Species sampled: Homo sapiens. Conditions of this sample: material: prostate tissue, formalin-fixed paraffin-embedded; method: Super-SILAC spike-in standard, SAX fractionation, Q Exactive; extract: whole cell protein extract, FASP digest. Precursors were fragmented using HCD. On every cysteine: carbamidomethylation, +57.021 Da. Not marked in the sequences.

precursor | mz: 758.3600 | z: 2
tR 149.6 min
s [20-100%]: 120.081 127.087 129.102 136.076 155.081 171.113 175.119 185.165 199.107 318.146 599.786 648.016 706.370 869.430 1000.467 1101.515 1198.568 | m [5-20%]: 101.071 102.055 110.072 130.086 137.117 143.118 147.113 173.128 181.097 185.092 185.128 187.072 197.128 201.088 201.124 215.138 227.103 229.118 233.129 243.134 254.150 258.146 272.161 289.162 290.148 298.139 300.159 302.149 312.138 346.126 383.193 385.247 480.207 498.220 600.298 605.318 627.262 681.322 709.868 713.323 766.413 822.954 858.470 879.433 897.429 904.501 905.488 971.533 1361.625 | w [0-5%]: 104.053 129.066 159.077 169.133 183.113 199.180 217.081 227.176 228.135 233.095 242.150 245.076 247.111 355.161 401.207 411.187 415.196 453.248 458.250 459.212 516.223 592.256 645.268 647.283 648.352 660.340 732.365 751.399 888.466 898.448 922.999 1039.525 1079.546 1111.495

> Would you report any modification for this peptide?
None to report.

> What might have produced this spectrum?
GPYPTMYTFRPW (prob. 99%)

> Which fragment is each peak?
immonium M 104.053
immonium F 120.081
a2 127.087
immonium Y 136.076
b2 155.081
PT-CO internal 171.113
PT-H2O internal 181.097
PT internal 199.107
TM internal 233.095
a3 290.148
y2 302.149
b3 318.146
b4 415.196
y3 458.250
y9++ 599.786
y4 605.318
b6 647.283
y10++ 681.322
y5 706.370
y6 869.430
y7 1000.467
y8 1101.515
y9 1198.568
y10 1361.625

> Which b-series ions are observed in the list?
b2, b3, b4 and b6.

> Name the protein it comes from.
Methylmalonyl-CoA mutase, mitochondrial (MMUT, P22033), residues 94 to 105.